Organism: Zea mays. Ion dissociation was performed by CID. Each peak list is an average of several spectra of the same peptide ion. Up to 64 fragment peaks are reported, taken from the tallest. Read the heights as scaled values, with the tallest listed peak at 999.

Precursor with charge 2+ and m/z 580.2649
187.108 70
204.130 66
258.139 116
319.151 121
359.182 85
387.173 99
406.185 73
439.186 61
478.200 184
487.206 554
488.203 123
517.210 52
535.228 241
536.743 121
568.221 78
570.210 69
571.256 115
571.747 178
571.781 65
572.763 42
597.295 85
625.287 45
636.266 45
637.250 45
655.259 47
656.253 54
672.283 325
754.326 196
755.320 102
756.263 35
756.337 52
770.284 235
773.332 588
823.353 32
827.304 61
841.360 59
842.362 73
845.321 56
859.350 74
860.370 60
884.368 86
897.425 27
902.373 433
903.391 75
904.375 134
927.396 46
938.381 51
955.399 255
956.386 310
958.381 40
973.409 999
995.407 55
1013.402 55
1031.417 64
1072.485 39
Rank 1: SVAETHESN(+0.98)GK
Probability correct: 0.99
Competing matches: none
Modified residues: deamidation on N9 | Chemical formula: C46H74N14O21 | Explained intensity: 80% | Protein match: Bifunctional dihydrofolate reductase-thymidylate synthase (DRTS, O81395) | Protein positions: 198-208 | Taxon: Zea mays | Residues whose order the peaks leave open: none
Peak assignments: 973.41 is y9, 773.33 is y7, 487.21 is y9++, 902.37 is y8, 672.28 is y6, 956.39 is b9, 955.40 is y9-H2O, 535.23 is y5, 754.33 is b7, 478.20 is y9-H2O++, 571.75 is p-NH3++, 536.74 is y10++, 319.15 is y3, 258.14 is b3, 571.26 is p-H2O++, 755.32 is y7-H2O, 387.17 is b4, 884.37 is y8-H2O, 359.18 is a4, 597.30 is a6, 903.39 is y8 iso1, 406.19 is y4, 187.11 is b2, 204.13 is y2, 439.19 is AETH internal, 841.36 is b8, 995.41 is b10-H2O, 1013.40 is b10, 517.21 is y5-H2O, 938.38 is b9-H2O, 655.26 is y6-NH3, 625.29 is b6, 1072.49 is y10, 823.35 is b8-H2O